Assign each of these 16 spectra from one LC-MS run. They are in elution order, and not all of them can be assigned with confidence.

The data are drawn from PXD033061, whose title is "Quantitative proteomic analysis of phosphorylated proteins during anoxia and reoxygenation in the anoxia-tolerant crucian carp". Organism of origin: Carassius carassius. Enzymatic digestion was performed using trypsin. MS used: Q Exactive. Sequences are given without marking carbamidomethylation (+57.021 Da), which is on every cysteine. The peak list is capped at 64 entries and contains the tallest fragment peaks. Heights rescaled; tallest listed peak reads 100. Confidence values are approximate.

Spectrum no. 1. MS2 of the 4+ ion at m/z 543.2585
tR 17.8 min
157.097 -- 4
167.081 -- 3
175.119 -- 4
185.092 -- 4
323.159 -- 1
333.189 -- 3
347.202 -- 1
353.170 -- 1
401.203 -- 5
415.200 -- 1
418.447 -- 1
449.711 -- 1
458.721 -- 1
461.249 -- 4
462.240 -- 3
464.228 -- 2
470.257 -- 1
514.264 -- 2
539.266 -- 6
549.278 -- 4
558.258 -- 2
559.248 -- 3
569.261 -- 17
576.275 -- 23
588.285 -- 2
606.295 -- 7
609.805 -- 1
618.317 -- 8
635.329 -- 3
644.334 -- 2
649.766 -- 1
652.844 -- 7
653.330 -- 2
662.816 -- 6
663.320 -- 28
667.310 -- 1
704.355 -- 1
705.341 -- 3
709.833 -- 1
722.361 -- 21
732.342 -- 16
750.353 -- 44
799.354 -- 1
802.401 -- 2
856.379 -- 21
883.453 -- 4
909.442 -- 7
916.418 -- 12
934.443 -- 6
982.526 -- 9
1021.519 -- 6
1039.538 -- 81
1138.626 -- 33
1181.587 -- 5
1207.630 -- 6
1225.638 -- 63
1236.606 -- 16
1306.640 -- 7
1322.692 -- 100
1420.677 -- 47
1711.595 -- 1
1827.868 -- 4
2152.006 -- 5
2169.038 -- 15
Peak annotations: 175.12 -> y1 +R, 333.19 -> y3 +TG, 569.26 -> y10++, 1420.68 -> y13 +PSV, 462.24 -> b4, 549.28 -> b5 +S, 606.30 -> b6 +G, 663.32 -> b7 +G, 750.35 -> b8 +S, 934.44 -> b10 +PS, 539.27 -> y5-H3PO4, 883.45 -> y8-H3PO4, 982.53 -> y9-H3PO4, 1039.54 -> y10-H3PO4, 1138.63 -> y11-H3PO4, 1225.64 -> y12-H3PO4, 1322.69 -> y13-H3PO4, 588.29 -> b6-H2O, 323.16 -> b7-H2O++, 732.34 -> b8-H2O, 415.20 -> b9-H2O++, 916.42 -> b10-H2O, 458.72 -> b10-H2O++, 635.33 -> a7, 722.36 -> a8, 157.10 -> internal VG, 167.08 -> internal SP-H2O, 185.09 -> internal SP
Best candidate: RFGTSGGSPSVGVTSRHS[Phospho]TGR
Confidence: tentative
Runners-up: RFGTSGGSPSVGVTS[Phospho]RHSTGR, speculative; RFGTSGGSPSVGVT[Phospho]SRHSTGR, speculative
The fragments leave the site open.
Protein: Glial fibrillary acidic protein (LOC113047237, A0A6P6JXJ1)
Protein positions: 13-33

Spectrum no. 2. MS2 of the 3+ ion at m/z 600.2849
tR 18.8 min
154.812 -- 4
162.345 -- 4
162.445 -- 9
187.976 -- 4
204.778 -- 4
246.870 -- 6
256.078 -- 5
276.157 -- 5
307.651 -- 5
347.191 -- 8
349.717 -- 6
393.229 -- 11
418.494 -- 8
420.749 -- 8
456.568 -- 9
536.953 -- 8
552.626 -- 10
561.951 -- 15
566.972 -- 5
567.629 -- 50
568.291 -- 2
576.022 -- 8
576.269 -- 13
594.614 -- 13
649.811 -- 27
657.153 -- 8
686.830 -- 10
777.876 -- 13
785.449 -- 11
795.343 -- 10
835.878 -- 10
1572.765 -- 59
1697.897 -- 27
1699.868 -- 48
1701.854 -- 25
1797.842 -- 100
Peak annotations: 276.16 -> y2 +EK, 347.19 -> y3 +A, 785.45 -> y7, 393.23 -> y7++, 835.88 -> y15++, 686.83 -> y13-H3PO4++, 1572.77 -> y15-H3PO4, 777.88 -> b15-H3PO4++, 567.63 -> precursor-H3PO4+++, 594.61 -> precursor-NH3+++
Best candidate: KSLEGSMNS[Phospho]PNKVAEK
Confidence: fair
Runners-up: KSLEGS[Phospho]MNSPNKVAEK, speculative
The fragments leave the site open.
Protein: Ran-specific GTPase-activating protein (LOC113075824, A0A6P6N5E0)
Protein positions: 164-179

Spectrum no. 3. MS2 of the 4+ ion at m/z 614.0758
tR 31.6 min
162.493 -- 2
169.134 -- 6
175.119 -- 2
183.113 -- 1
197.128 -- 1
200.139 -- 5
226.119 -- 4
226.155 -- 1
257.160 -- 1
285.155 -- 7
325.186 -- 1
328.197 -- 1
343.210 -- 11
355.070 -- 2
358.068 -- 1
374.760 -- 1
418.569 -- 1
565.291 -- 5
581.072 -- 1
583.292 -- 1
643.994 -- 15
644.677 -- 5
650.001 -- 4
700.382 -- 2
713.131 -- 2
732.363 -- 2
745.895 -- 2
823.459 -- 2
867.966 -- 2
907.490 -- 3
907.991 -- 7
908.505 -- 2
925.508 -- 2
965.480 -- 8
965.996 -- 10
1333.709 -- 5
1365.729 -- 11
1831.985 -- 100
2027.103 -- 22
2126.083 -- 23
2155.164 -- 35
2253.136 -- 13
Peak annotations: 175.12 -> y1 +R, 343.21 -> y3 +PA, 732.36 -> y14++, 965.48 -> y19++, 643.99 -> y19+++, 2126.08 -> y21 +PV, 200.14 -> b2 +AK, 257.16 -> b3 +G, 328.20 -> b4 +A, 1365.73 -> y14-H3PO4, 867.97 -> y18-H3PO4++, 1831.99 -> y19-H3PO4, 183.11 -> b2-NH3, 169.13 -> internal PV-CO, 197.13 -> internal PV, 226.12 -> internal GAP, 226.16 -> internal PK, 325.19 -> internal GAPV
Best candidate: AKGAPVPSGPKPFAARPTAAAS[Phospho]PAR
Confidence: good
Runners-up: AKGAPVPSGPKPFAARPT[Phospho]AAASPAR, speculative
The fragments leave the site open.
Molecular formula: C106H174N33O32P
Protein: Adenylyl cyclase-associated protein (cap1, A0A6P6RG90)
Protein positions: 283-307

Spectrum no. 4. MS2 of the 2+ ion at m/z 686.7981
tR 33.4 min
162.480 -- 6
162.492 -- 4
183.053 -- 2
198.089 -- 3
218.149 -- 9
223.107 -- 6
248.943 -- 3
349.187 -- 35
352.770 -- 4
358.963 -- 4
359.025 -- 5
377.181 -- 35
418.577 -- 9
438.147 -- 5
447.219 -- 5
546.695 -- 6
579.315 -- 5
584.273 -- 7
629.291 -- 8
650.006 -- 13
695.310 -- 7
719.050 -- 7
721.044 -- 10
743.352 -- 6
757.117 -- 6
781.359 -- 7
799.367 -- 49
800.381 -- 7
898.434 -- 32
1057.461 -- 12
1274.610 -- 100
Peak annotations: 218.15 -> y2 +AK, 447.22 -> y4 +ND, 584.27 -> y5 +H, 799.37 -> y7 +SQ, 898.43 -> y8 +V, 695.31 -> y6-NH3, 781.36 -> y7-H2O, 377.18 -> b4-H3PO4, 1057.46 -> b10-H3PO4
Best candidate: [Gln->pyro-Glu]-QPS[Phospho]VVSQHNDAK
Confidence: good
Molecular formula: C54H86N17O23P
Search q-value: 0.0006
Protein: Calcium-transporting ATPase (LOC113111213, A0A6P6QE16)
Protein positions: 1133-1144

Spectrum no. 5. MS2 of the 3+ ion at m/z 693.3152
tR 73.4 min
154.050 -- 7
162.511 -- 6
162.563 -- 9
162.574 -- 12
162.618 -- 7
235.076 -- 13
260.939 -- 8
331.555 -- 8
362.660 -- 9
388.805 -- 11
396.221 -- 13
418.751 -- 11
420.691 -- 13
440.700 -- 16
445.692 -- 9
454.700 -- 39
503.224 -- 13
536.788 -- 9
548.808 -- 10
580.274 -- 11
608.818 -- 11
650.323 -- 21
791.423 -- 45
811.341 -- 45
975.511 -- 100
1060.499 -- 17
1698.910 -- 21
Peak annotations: 791.42 -> y7, 396.22 -> y7++, 975.51 -> y9 +PS, 536.79 -> y10++ +P, 235.08 -> b2 +SM[Oxidation], 362.66 -> b7-H3PO4++, 811.34 -> b8-H3PO4, 454.70 -> b9-H3PO4++, 503.22 -> b10-H3PO4++
Best candidate: SM[Oxidation]S[Phospho]PHSVSPPPSPEIFASK
Confidence: tentative
Runners-up: SM[Oxidation]SPHSVS[Phospho]PPPSPEIFASK, speculative; SM[Oxidation]SPHS[Phospho]VSPPPSPEIFASK, speculative
The fragments leave the site open.
Protein: Dematin-like isoform X1 (LOC113054274, A0A6P6KW64)
Protein positions: 78-96

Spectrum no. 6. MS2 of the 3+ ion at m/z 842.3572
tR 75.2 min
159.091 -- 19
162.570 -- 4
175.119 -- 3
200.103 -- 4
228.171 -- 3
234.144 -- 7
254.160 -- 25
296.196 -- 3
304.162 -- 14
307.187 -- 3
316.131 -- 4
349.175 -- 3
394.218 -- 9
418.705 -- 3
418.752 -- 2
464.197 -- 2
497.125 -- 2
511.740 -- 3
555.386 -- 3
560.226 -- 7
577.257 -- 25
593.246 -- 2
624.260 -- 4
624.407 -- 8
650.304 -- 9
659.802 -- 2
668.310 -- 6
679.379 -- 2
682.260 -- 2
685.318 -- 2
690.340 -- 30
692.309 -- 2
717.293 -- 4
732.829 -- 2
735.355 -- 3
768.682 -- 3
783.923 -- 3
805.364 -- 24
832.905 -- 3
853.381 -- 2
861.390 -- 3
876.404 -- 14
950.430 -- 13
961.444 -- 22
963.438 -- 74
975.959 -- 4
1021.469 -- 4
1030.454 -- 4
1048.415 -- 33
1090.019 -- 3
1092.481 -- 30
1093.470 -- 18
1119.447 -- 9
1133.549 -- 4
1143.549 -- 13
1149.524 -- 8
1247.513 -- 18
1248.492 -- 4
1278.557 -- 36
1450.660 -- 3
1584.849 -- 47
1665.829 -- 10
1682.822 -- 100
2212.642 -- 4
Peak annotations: 175.12 -> y1 +R, 304.16 -> y2 +E, 577.26 -> y5 +GTD, 690.34 -> y6 +L, 805.36 -> y7 +D, 876.40 -> y8 +A, 963.44 -> y9 +S, 1092.48 -> y10 +E, 1278.56 -> y11 +W, 254.16 -> b2 +RP, 1048.42 -> b10, 1119.45 -> b11 +A, 560.23 -> b11++, 1247.51 -> b12 +Q, 624.26 -> b12++, 717.29 -> b13++ +W, 307.19 -> b3-H2O, 394.22 -> b4-H3PO4, 950.43 -> b10-H3PO4, 1021.47 -> b11-H3PO4, 1149.52 -> b12-H3PO4, 668.31 -> b13-H3PO4++, 732.83 -> b14-H3PO4++, 200.10 -> internal AQ, 316.13 -> internal WE, 159.09 -> imm(W)
Best candidate: RPAS[Phospho]PDESGAAQWESADLGTDER
Confidence: good
Runners-up: RPASPDES[Phospho]GAAQWESADLGTDER, speculative
The fragments leave the site open.
Molecular formula: C100H154N31O44P
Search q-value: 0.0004
Protein: Small acidic protein (LOC113118489, A0A6P6REC3)
Protein positions: 13-35

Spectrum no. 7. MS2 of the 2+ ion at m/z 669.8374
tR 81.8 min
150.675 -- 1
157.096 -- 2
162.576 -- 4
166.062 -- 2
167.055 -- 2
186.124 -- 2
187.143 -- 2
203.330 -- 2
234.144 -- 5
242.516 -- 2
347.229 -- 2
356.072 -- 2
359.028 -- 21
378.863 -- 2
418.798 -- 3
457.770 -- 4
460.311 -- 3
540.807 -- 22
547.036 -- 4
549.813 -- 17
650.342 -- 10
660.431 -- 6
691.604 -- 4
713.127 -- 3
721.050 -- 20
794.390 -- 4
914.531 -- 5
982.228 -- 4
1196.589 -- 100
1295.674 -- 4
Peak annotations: 234.14 -> y2 +SK, 347.23 -> y3 +L, 460.31 -> y4 +L, 660.43 -> y6 +LS, 1196.59 -> y11, 914.53 -> y9-H3PO4, 457.77 -> y9-H3PO4++, 549.81 -> y11-H3PO4++
Best candidate: AAPSS[Phospho]GQLSLLSK
Confidence: good
Molecular formula: C54H96N15O22P
Protein: Cholecystokinin (cck, O93464)
Protein positions: 46-58

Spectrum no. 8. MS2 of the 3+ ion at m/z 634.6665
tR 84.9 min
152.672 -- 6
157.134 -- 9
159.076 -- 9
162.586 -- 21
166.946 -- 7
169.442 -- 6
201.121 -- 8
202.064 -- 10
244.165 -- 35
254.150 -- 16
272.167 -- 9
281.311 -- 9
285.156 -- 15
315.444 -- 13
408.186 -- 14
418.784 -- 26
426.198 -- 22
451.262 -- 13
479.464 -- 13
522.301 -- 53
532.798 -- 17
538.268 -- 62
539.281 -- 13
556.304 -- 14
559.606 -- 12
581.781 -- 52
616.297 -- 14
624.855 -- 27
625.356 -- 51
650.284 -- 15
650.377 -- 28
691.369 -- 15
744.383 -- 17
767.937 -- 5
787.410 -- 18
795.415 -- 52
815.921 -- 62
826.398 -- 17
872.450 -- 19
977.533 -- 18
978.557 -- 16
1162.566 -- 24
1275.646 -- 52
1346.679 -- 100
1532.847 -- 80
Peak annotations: 244.17 -> y2 +PK, 538.27 -> y9++, 1162.57 -> y10 +S, 581.78 -> y10++, 1275.65 -> y11 +L, 1346.68 -> y12 +A, 787.41 -> y14++ +NI, 815.92 -> y15++ +G, 872.45 -> y16++ +I, 159.08 -> b2 +AS, 556.30 -> b6, 532.80 -> y10-H3PO4++, 624.86 -> y12-H3PO4++, 1532.85 -> y15-H3PO4, 254.15 -> b3-H2O, 426.20 -> b5-NH3, 539.28 -> b6-NH3, 201.12 -> internal SI, 285.16 -> internal IGN
Best candidate: ASIGNIALSPSPLRNS[Phospho]PK
Confidence: tentative
Runners-up: ASIGNIALSPS[Phospho]PLRNSPK, speculative
The fragments leave the site open.
Protein: SH3-containing GRB2-like protein 3-interacting protein 1 isoform X1 (LOC113050569, A0A6P6KB16)
Protein positions: 128-145

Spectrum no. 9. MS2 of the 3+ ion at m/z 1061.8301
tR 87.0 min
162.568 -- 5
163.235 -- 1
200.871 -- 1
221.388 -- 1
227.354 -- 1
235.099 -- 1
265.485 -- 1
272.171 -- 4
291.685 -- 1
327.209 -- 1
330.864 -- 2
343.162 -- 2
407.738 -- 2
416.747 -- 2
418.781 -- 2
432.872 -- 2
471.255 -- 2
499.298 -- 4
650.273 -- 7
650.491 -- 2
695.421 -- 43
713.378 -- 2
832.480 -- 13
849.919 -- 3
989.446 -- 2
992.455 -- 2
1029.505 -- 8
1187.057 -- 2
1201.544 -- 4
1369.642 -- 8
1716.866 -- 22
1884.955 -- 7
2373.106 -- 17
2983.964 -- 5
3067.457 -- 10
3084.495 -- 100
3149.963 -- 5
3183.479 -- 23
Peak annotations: 272.17 -> y2 +PR, 499.30 -> y4 +NI, 695.42 -> y6 +PV, 832.48 -> y7 +H, 416.75 -> y7++, 1716.87 -> y16, 471.26 -> b4, 713.38 -> b6 +LE, 1201.54 -> b11, 849.92 -> y16-H2O++, 1884.96 -> y18-H3PO4, 2373.11 -> y23-H3PO4, 1187.06 -> y23-H3PO4++, 1369.64 -> b13-H3PO4, 3183.48 -> precursor, 343.16 -> internal IND
Best candidate: KINDLEGGQMDVS[Phospho]PGQTADESVHPVNIPR
Confidence: good
Molecular formula: C130H212N39O50PS
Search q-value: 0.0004
Protein: Unconventional myosin-Va (LOC113061820, A0A6P6LTF3)
Protein positions: 1437-1465

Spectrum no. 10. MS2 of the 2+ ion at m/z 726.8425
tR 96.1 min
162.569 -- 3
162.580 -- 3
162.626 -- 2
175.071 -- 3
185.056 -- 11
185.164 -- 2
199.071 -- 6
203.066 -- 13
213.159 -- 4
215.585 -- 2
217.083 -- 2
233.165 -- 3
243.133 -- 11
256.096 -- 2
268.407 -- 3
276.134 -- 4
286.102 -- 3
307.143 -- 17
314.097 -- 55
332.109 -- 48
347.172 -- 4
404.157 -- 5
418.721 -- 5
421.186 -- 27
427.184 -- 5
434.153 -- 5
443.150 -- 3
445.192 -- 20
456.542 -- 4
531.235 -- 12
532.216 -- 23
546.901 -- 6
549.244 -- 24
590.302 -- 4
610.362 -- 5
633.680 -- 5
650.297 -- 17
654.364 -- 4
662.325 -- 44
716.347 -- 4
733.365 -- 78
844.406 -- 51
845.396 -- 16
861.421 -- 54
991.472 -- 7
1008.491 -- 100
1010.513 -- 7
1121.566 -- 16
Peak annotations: 307.14 -> y2 +CK, 421.19 -> y3 +N, 549.24 -> y4 +Q, 662.33 -> y5 +L, 733.37 -> y6 +A, 861.42 -> y7 +Q, 1008.49 -> y8 +F, 1121.57 -> y9 +L, 203.07 -> b2 +DS, 332.11 -> b3 +E, 445.19 -> b4 +L, 404.16 -> y3-NH3, 531.24 -> y4-H2O, 532.22 -> y4-NH3, 991.47 -> y8-NH3, 185.06 -> b2-H2O, 314.10 -> b3-H2O, 427.18 -> b4-H2O, 175.07 -> a2, 199.07 -> internal SE-H2O, 217.08 -> internal SE, 243.13 -> internal EL, 276.13 -> internal FQ, 347.17 -> internal FQA
Best candidate: DSELFQALQNCK
Confidence: firm
Molecular formula: C61H97N17O22S
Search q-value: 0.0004

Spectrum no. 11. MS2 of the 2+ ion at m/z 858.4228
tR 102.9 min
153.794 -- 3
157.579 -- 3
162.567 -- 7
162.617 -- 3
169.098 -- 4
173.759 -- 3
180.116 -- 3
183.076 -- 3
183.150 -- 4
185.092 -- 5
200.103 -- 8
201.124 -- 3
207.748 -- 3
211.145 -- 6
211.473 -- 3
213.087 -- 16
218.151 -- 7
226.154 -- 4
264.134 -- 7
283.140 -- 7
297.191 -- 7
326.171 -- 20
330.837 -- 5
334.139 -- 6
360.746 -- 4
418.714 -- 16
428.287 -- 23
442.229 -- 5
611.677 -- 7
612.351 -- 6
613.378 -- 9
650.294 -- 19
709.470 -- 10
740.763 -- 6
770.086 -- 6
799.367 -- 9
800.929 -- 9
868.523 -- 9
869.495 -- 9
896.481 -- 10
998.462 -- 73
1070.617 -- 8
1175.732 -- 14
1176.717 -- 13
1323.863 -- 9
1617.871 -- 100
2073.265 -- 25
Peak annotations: 218.15 -> y2 +AK, 428.29 -> y4 +PL, 613.38 -> y6 +NA, 334.14 -> b3 +EGF, 201.12 -> y2-NH3, 896.48 -> y9-H3PO4
Best candidate: EGFFLKS[Phospho]VDNAPLAK
Confidence: good
Molecular formula: C76H119N18O25P
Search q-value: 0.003

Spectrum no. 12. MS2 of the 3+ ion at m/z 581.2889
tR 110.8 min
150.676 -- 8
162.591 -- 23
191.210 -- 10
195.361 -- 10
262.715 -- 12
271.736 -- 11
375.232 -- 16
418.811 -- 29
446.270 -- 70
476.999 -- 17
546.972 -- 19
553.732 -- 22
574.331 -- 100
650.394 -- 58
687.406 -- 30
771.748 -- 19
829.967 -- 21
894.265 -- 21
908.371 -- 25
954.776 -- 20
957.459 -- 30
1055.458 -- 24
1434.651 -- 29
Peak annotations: 375.23 -> y3 +SLR, 446.27 -> y4 +A, 574.33 -> y5 +Q, 687.41 -> y6 +L, 908.37 -> b8, 1055.46 -> b9 +F, 957.46 -> b9-H3PO4
Best candidate: KTLS[Phospho]DPEGFLQASLR
Confidence: fair
Runners-up: KT[Phospho]LSDPEGFLQASLR, speculative
The fragments leave the site open.

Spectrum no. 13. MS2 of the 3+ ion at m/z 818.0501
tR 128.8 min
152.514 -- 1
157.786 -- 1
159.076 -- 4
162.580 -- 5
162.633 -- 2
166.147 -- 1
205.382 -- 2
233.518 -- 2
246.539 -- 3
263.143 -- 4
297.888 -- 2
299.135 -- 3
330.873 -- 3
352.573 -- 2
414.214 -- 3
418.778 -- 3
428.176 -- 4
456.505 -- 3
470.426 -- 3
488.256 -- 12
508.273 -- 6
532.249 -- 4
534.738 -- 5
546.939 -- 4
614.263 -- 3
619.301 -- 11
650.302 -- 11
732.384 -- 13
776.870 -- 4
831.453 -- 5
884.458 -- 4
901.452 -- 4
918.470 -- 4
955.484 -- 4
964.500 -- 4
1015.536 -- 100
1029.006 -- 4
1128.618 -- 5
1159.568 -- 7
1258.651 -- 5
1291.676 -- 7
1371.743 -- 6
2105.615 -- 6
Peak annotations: 488.26 -> y5, 619.30 -> y6 +M, 732.38 -> y7 +L, 831.45 -> y8 +V, 918.47 -> y9 +S, 1015.54 -> y10 +P, 508.27 -> y10++, 1128.62 -> y11 +I, 1291.68 -> y12 +Y, 159.08 -> b2 +SA, 414.21 -> y4-NH3, 901.45 -> y9-NH3, 884.46 -> y16-NH3++, 955.48 -> y18-NH3++, 299.14 -> b4-H3PO4, 428.18 -> b5-H3PO4, 532.25 -> b11-H3PO4++
Best candidate: SAS[Phospho]AEAANEIHYIPSVLMGGQAR
Confidence: good
Runners-up: S[Phospho]ASAEAANEIHYIPSVLMGGQAR, speculative
The fragments leave the site open.
Molecular formula: C101H163N30O37PS
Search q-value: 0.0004

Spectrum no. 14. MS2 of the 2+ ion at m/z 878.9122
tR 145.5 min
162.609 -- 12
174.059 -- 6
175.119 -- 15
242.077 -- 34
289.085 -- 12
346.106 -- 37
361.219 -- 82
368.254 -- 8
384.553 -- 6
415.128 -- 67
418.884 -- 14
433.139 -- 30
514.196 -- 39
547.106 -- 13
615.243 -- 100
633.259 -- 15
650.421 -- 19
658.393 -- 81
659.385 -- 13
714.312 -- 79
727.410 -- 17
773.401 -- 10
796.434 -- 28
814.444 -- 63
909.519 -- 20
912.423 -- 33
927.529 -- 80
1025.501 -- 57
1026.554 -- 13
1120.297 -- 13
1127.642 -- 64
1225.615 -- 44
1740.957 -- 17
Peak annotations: 175.12 -> y1 +R, 361.22 -> y3 +SV, 658.39 -> y6 +PTV, 912.42 -> y8 +SS[Phospho], 1025.50 -> y9 +L, 1225.62 -> y11 +TV, 174.06 -> b1 +[Acetyl]-M, 289.09 -> b2 +D, 346.11 -> b3 +G, 433.14 -> b4 +S, 633.26 -> b6 +VT, 727.41 -> y7-H3PO4, 814.44 -> y8-H3PO4, 927.53 -> y9-H3PO4, 1127.64 -> y11-H3PO4, 415.13 -> b4-H2O, 514.20 -> b5-H2O, 615.24 -> b6-H2O, 714.31 -> b7-H2O
Best candidate: [Acetyl]-MDGSVTVLSS[Phospho]PTVSVR
Confidence: firm
Molecular formula: C70H122N19O29PS
Protein: Tubulin-folding cofactor B isoform X1 (tbcb, A0A6P6LQF4)
Protein positions: 1-16

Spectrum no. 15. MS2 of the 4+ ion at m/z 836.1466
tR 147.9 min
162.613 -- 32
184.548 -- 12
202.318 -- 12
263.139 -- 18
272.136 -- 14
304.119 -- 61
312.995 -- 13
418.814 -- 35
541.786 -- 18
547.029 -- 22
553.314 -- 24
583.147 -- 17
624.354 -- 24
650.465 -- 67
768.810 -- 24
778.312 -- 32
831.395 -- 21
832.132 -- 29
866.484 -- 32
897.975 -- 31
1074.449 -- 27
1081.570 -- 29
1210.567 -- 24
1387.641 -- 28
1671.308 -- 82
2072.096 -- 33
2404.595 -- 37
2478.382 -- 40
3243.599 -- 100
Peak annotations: 553.31 -> y4, 624.35 -> y5 +A, 866.48 -> y7 +EI, 1081.57 -> y9 +SQ, 897.98 -> y15++, 272.14 -> b2 +RD, 1074.45 -> b20++
Best candidate: RDS[Phospho]SSSVGSGEFTGIKELDDISQEIAHLQR
Confidence: speculative
Runners-up: RDSSS[Phospho]SVGSGEFTGIKELDDISQEIAHLQR, speculative; RDSS[Phospho]SSVGSGEFTGIKELDDISQEIAHLQR, speculative; RDSSSS[Phospho]VGSGEFTGIKELDDISQEIAHLQR, speculative
The fragments leave the site open.

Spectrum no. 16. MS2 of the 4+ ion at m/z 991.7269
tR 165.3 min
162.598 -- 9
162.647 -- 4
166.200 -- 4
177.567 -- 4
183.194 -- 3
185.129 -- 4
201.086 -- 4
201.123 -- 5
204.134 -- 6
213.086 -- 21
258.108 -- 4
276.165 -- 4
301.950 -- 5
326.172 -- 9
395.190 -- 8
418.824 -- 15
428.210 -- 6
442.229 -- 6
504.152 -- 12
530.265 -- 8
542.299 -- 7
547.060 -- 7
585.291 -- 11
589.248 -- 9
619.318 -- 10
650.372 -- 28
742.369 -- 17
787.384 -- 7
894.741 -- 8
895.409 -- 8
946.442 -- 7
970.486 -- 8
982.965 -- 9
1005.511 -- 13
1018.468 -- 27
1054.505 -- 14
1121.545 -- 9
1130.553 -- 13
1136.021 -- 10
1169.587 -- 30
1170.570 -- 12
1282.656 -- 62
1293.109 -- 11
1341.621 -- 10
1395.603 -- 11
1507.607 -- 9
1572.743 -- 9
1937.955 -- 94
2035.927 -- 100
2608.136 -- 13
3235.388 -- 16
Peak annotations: 204.13 -> y2 +GK, 1395.60 -> y12, 2035.93 -> y18, 1018.47 -> y18++, 1293.11 -> y23++, 1341.62 -> y24++ +P, 894.74 -> y24+++, 185.13 -> b2 +IA, 442.23 -> b4 +EQ, 1169.59 -> b11, 585.29 -> b11++, 1282.66 -> b12 +I, 589.25 -> y10-H2O++, 1507.61 -> y13-NH3, 1937.96 -> y18-H3PO4, 201.09 -> internal AE, 201.12 -> internal IS, 213.09 -> internal PD, 258.11 -> internal EQ, 326.17 -> internal DIP
Best candidate: IAEQVGVDKNDIPDISYAPTSILESLEAHMNS[Phospho]LEGK
Confidence: tentative
Runners-up: IAEQVGVDKNDIPDISYAPTSILES[Phospho]LEAHMNSLEGK, speculative
The fragments leave the site open.